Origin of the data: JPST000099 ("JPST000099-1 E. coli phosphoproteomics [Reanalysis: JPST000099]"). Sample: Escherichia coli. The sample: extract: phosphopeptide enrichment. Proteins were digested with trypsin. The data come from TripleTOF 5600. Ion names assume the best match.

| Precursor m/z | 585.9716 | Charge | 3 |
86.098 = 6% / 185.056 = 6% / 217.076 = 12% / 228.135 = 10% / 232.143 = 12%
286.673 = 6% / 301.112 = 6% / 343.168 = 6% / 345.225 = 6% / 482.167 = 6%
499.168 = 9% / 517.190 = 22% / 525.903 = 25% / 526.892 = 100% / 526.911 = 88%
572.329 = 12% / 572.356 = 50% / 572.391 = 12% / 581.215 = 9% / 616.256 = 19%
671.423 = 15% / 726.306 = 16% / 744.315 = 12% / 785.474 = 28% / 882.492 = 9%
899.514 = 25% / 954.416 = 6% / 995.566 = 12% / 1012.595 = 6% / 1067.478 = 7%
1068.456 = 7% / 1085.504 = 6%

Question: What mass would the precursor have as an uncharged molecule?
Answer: The expression (m/z − 1.00728) × 3 evaluates to 1754.893 Da.

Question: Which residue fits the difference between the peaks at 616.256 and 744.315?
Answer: They sit 128.059 apart, and that matches glutamine (Q) (residue mass 128.059).

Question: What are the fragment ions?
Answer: 232.143: y2, 345.225: y3, 572.356: y5, 671.423: y6, 785.474: y7, 899.514: y8, 1012.595: y9, 517.190: b5, 616.256: b6, 744.315: b7, 1085.504: b10, 882.492: y8-NH3, 995.566: y9-NH3, 726.306: b7-H2O, 954.416: b9-NH3, 1067.478: b10-H2O, 1068.456: b10-NH3, 228.135: int(QV), 86.098: imm. L/I

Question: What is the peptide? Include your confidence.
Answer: TDGDQVQINNVNILGR
Estimated confidence: 0.99

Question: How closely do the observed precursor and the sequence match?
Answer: The expected m/z is 585.9710, making the error +1.1 ppm.